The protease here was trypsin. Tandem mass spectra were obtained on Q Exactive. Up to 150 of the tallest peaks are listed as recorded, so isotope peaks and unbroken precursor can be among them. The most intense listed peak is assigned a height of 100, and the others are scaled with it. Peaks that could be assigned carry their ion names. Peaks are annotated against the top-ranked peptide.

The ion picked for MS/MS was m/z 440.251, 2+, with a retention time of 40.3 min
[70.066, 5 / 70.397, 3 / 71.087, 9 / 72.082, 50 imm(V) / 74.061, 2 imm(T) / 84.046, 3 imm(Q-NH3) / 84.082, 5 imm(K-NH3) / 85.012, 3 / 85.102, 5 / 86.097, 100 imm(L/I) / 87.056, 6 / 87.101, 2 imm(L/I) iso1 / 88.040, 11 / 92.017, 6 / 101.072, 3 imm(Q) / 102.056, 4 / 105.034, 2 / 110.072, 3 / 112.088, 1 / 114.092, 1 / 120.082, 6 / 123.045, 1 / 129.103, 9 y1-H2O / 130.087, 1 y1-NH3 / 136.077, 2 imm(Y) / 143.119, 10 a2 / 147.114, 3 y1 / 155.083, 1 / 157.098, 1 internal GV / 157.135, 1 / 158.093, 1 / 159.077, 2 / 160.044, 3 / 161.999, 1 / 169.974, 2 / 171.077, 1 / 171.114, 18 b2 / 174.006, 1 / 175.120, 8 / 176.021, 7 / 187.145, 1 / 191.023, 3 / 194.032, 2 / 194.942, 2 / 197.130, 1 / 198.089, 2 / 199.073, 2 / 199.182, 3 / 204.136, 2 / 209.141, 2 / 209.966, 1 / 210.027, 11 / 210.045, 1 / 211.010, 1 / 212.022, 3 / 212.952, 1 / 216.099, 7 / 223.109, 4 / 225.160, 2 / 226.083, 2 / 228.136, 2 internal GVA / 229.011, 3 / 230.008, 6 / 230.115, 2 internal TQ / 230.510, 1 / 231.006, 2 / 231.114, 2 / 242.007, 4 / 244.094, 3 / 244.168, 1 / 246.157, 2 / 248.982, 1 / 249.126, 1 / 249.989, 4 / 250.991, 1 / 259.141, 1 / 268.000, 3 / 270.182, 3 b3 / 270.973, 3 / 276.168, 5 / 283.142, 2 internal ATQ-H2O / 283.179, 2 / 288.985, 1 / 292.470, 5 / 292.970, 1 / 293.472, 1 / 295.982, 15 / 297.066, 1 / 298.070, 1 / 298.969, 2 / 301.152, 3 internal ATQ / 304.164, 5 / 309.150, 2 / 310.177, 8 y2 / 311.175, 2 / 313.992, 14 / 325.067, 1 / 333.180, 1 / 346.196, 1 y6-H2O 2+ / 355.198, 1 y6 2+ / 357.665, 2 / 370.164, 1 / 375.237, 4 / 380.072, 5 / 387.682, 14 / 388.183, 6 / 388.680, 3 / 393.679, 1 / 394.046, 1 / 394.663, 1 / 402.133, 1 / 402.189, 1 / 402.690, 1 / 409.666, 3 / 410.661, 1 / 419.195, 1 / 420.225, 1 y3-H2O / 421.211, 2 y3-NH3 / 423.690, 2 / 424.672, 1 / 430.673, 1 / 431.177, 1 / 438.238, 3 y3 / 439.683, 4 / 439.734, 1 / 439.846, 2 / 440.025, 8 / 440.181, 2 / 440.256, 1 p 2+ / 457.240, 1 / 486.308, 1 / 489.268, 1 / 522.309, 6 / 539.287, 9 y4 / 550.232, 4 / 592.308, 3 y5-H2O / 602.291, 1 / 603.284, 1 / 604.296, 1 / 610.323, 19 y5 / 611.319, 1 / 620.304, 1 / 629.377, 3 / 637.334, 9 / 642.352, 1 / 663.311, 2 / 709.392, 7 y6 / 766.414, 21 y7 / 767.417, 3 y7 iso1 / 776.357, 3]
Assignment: LGVATQYK, 90% / IGVATQYK, 10%
Modified residues: none
Molecular formula: C40H66N10O12
Matched intensity: 46%
Bond coverage: 7 of 7
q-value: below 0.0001
Measured neutral mass: 878.487 Da
Order taken from the database: none